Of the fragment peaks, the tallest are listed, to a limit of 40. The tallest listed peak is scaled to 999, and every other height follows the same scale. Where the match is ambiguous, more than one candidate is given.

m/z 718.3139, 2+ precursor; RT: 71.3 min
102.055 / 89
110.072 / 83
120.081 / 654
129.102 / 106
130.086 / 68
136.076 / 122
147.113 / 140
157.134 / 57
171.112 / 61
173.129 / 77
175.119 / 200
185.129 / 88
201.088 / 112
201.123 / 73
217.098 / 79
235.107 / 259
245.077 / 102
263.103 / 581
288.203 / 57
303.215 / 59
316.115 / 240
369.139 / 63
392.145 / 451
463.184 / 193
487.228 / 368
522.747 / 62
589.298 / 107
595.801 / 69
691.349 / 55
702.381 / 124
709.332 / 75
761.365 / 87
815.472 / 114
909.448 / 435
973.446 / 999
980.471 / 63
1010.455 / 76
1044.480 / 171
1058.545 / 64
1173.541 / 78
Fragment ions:
y1	175.12
y2	288.20
y5	761.37
y7	973.45
y7^2+	487.23
y8	1044.48
y8^2+	522.75
b2	263.10
b3	392.15
b4	463.18
y7-CH4SO	909.45
a2	235.11
internal-EA	201.09
internal-DE	245.08
internal-DEA	316.12
Imm-E	102.06
Imm-F	120.08
Imm-Y	136.08
Peptide: FDEAPDYM[Oxidation]YLR
Match confidence: 0.99
PTMs: oxidation on M8
Mass error: +0.5 ppm
Intensity explained: 74%
Bond coverage: 6 of 10
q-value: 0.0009
Taxon: Pristionchus pacificus
Precursor neutral mass: 1434.613 Da
Stretches of unproven order: F1-D2, P5-D6, Y7-Y9

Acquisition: Species in the dataset: Caenorhabditis briggsae and Pristionchus pacificus. Experimental condition: material: whole animals (gravid adults); genotype: wild type; treatment: IgG control (rabbit IgG); time: adult; extract: immunoprecipitation. Digestion of the proteins employed trypsin. Measured on Q Exactive Plus (HCD).